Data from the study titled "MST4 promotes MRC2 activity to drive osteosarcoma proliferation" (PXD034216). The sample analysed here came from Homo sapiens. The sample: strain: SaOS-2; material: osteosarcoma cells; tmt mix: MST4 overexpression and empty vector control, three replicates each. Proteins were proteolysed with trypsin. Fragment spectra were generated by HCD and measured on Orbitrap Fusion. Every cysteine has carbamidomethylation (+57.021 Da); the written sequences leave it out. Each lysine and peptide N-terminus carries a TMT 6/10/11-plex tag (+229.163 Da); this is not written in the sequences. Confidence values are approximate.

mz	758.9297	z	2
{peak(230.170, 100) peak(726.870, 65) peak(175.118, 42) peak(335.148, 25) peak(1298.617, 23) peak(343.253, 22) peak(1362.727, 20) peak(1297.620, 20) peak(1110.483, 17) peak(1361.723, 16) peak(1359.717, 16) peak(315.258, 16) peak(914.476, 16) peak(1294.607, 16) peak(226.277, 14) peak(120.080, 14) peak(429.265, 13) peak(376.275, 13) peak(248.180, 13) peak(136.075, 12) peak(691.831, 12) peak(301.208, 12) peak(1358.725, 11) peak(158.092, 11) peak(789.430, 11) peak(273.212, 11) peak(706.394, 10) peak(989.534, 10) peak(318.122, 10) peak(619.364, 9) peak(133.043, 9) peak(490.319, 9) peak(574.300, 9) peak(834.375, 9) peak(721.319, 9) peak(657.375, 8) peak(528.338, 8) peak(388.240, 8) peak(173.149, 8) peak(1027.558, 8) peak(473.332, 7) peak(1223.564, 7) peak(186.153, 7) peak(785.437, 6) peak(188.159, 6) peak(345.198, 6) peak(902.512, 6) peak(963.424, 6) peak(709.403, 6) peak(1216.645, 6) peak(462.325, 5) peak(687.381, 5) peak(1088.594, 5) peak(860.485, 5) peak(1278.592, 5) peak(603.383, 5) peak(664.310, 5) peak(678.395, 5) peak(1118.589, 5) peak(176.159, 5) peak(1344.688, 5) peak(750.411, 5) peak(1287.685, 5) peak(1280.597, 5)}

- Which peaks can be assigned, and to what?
  175.118 y1 +R, 603.383 y5, 860.485 y7 +QE, 989.534 y8 +E, 1088.594 y9 +V, 1216.645 y10 +Q, 301.208 b1 +A, 429.265 b2 +Q, 528.338 b3 +V, 657.375 b4 +E, 785.437 b5 +Q, 914.476 b6 +E, 1027.558 b7 +L, 158.092 y1-NH3, 273.212 a1, 750.411 parent-NH3²⁺, 230.170 whole tag

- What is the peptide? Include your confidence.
  AQVEQELTTLR (0.99)

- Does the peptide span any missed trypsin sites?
  No missed sites.

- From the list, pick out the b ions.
  b1, b2, b3, b4, b5, b6 and b7.

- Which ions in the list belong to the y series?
  y1, y5, y7, y8, y9 and y10.

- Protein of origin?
  Plectin (PLEC, Q15149), residues 2319 to 2329.